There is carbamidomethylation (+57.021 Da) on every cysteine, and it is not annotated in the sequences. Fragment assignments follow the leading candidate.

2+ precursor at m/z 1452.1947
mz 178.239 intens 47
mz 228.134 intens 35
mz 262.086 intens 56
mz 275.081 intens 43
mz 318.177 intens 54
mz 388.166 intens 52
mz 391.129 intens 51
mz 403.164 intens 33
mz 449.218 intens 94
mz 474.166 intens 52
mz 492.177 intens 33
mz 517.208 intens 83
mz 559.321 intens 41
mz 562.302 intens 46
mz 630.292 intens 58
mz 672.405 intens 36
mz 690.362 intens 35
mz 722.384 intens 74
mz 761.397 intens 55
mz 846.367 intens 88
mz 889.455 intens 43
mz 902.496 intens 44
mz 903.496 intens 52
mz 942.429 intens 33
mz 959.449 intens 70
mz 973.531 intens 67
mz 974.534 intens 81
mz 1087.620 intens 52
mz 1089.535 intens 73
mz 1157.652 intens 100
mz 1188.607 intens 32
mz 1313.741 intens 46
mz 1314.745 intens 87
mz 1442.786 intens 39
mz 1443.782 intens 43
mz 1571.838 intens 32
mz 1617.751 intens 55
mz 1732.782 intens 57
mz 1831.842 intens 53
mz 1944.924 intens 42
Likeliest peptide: none found

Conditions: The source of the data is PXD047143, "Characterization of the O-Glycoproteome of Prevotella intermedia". The sample under study is from Prevotella intermedia ATCC 25611 = DSM 20706. Recorded for this sample: strain: ATCC 25611. Enzyme: trypsin. Mass spectrometer: Orbitrap Fusion Lumos. Fragmentation method: HCD.